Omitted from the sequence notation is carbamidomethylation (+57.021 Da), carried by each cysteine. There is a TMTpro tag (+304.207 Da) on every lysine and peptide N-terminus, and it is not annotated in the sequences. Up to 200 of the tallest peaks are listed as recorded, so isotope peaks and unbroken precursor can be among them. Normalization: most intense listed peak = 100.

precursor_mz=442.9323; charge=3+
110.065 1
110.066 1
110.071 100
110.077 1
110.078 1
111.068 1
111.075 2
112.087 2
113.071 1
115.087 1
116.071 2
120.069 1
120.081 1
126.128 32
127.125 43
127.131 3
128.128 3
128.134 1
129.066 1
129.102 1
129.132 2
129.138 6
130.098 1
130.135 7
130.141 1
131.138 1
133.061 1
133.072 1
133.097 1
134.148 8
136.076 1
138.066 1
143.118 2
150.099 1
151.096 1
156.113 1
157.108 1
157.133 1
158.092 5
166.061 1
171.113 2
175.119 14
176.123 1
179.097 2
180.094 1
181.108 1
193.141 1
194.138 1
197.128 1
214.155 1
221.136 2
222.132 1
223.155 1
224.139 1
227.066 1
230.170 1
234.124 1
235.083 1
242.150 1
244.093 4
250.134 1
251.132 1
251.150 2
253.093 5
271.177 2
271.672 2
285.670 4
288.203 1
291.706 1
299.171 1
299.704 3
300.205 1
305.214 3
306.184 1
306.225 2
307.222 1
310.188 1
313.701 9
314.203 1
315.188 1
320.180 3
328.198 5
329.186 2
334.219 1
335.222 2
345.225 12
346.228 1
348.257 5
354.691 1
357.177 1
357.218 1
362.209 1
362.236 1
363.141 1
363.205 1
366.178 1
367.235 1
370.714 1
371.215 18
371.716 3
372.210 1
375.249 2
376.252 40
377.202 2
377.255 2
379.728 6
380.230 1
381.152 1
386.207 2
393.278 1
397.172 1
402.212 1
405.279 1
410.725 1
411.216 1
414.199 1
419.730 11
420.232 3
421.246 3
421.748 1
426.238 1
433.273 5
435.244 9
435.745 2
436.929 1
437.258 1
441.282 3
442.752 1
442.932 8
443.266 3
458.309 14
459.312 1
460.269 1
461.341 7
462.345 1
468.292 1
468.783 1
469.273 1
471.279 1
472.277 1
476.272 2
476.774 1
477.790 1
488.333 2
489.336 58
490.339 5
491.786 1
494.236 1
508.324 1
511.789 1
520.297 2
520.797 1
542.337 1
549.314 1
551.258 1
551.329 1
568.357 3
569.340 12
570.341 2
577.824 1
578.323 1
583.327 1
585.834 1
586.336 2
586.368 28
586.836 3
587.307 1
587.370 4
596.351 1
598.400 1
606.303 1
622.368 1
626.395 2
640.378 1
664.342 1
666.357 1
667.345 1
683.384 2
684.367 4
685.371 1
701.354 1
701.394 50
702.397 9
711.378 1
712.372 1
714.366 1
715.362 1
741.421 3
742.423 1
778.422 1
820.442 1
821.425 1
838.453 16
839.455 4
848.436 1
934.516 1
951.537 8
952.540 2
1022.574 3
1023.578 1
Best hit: ALHDQLGLR (secure, 99%)
PTMs: only the fixed ones; Chemical formula: C52[13C]7H100N16[15N]2O16; Mass error: +0.8 ppm; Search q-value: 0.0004; Order taken from the database: none
Fragment annotation: 175.119 = y1, 288.203 = y2, 345.225 = y3, 458.309 = y4, 586.368 = y5, 701.394 = y6, 838.453 = y7, 419.730 = y7(2+), 951.537 = y8, 476.272 = y8(2+), 376.252 = b1, 489.336 = b2, 626.395 = b3, 313.701 = b3(2+), 741.421 = b4, 371.215 = b4(2+), 435.244 = b5(2+), 491.786 = b6(2+), 520.297 = b7(2+), 157.108 = y1-18, 158.092 = y1-17, 271.177 = y2-17, 328.198 = y3-17, 441.282 = y4-17, 569.340 = y5-17, 683.384 = y6-18, 684.367 = y6-17, 820.442 = y7-18, 821.425 = y7-17, 410.725 = y7-18(2+), 411.216 = y7-17(2+), 934.516 = y8-17, 362.209 = b4-18(2+), 426.238 = b5-18(2+), 348.257 = a1, 461.341 = a2, 598.400 = a3, 436.929 = precursor-18(3+), 437.258 = precursor-17(3+), 442.932 = precursor(3+), 143.118 = int LG-28, 171.113 = int LG, 214.155 = int QL-28, 223.155 = int LH-28, 242.150 = int QL, 244.093 = int DQ, 251.150 = int LH, 253.093 = int HD, 299.171 = int QLG, 357.177 = int DQL, 366.178 = int LHD, 381.152 = int HDQ, 414.199 = int DQLG, 494.236 = int LHDQ, 110.071 = imm H, 112.087 = imm R-17, 305.214 = tag ion, 126.128 = tag reporter, 127.125 = tag reporter, 127.131 = tag reporter, 128.128 = tag reporter, 128.134 = tag reporter, 129.132 = tag reporter, 129.138 = tag reporter, 130.135 = tag reporter, 130.141 = tag reporter, 131.138 = tag reporter, 134.148 = tag reporter, 176.123 = y1 M+1, 314.203 = b3(2+) M+1, 346.228 = y3 M+1, 371.716 = b4(2+) M+1, 377.255 = b1 M+1, 420.232 = y7(2+) M+1, 435.745 = b5(2+) M+1, 443.266 = precursor(3+) M+1, 459.312 = y4 M+1, 462.345 = a2 M+1, 476.774 = y8(2+) M+1, 490.339 = b2 M+1, 520.797 = b7(2+) M+1, 570.341 = y5-17 M+1, 587.370 = y5 M+1, 685.371 = y6-17 M+1, 702.397 = y6 M+1, 742.423 = b4 M+1, 839.455 = y7 M+1, 952.540 = y8 M+1

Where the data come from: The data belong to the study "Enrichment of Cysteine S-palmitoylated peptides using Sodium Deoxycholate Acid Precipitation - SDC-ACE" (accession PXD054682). The study's record names Acyrthosiphon pisum and Mus musculus. Sample details: material: tissue membrane protein fraction (pooled TMT mix of six tissues); tmt channels: kidney, heart, brain, liver, brown adipose tissue, white adipose tissue (2 replicates each), tissue mixture; extract: SDC-ACE enriched de-palmitoylated peptides; method: TMTpro labelling, high pH RP fractionation, Orbitrap Exploris 480, HCD; fraction: high pH fraction 04. enzyme=trypsin. Fragmented by HCD.